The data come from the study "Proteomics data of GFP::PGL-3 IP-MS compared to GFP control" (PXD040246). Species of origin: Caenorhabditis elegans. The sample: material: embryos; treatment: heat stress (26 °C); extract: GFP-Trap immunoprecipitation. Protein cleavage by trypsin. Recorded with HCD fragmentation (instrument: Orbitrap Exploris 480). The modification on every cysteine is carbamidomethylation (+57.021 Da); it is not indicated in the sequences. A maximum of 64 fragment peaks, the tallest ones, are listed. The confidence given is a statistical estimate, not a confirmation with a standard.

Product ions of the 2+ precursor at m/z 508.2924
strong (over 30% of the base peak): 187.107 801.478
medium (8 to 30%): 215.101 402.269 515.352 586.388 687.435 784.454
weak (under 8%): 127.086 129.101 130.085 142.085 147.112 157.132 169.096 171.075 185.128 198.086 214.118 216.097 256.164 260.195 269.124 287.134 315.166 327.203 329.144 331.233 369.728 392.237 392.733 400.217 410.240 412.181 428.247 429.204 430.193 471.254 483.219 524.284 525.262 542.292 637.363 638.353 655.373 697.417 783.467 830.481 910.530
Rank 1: DVNTAIAAIK
Conf.: 99%
Modifications: none
Calculated mass: 1014.5710 Da
Matched intensity: 88%
Backbone bonds with an ion: 8 of 9
Neutral mass: 1014.570 Da
Order not fixed by the main ion series: D1-V2
Annotated peaks: 129.101 [y1-H2O], 130.085 [y1-NH3], 147.112 [y1], 157.132 [int. AI-CO], 185.128 [int. AI], 187.107 [a2], 198.086 [int. NT-H2O], 214.118 [int. VN], 215.101 [b2], 216.097 [int. NT], 256.164 [int. AIA], 260.195 [y2], 269.124 [int. NTA-H2O], 287.134 [int. NTA], 315.166 [int. VNT], 327.203 [int. AIAA], 329.144 [b3], 331.233 [y3], 392.237 [y8-H2O^2], 392.733 [y8-NH3^2], 400.217 [int. NTAI], 402.269 [y4], 412.181 [b4-H2O], 430.193 [b4], 483.219 [b5-H2O], 515.352 [y5], 586.388 [y6], 687.435 [y7], 783.467 [y8-H2O], 784.454 [y8-NH3], 801.478 [y8]